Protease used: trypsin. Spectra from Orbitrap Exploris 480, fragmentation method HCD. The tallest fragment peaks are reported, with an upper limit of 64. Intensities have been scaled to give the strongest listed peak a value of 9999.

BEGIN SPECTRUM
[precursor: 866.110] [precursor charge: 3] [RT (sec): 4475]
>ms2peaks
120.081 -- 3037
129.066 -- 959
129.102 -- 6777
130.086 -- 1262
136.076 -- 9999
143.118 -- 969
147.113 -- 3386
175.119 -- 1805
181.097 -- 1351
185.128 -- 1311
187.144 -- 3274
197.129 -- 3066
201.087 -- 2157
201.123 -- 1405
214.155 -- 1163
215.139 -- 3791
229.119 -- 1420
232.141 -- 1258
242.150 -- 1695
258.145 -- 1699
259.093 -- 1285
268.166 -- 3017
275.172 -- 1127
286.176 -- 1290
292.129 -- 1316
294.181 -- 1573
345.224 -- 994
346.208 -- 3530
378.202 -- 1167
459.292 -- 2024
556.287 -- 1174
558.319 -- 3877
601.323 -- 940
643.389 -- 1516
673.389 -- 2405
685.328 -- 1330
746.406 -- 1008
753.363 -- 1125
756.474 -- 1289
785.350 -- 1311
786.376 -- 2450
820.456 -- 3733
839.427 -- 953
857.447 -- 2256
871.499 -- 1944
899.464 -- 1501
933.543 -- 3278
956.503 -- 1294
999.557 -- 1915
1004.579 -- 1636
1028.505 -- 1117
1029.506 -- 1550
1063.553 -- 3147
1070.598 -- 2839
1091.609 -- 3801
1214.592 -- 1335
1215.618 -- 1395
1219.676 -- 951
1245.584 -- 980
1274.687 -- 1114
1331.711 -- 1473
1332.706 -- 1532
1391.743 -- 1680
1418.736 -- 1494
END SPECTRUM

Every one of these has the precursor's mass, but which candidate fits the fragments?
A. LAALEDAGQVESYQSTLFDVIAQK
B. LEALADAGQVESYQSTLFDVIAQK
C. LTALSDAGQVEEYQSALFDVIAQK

LTALSDAGQVEEYQSALFDVIAQK (C). The counts of b and y ions that match are 8 for A, 7 for B and 16 for C.

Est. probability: 0.99
Marked peaks:
| m/z | ion |
|---|---|
| 136.076 | immonium Y |
| 129.102 | y1-H2O |
| 1091.609 | y10 |
| 215.139 | b2 |
| 820.456 | y7 |
| 346.208 | y3 |
| 147.113 | y1 |
| 933.543 | y8 |
| 187.144 | a2 |
| 197.129 | b2-H2O |
| 120.081 | immonium F |
| 268.166 | b3-H2O |
| 673.389 | y6 |
| 857.447 | b9 |
| 459.292 | y4 |
| 258.145 | y2-NH3 |
| 1004.579 | y9 |
| 229.119 | internal VE |
| 201.123 | internal LS |
| 1214.592 | b12 |
| 292.129 | internal YQ |
| 185.128 | internal AL |
| 956.503 | b10 |
| 286.176 | b3 |
| 259.093 | internal EE |
| 130.086 | y1-NH3 |
| 275.172 | y2 |
| 129.066 | internal AG |
| 839.427 | b9-H2O |
| 1219.676 | y11 |
| 601.323 | b6 |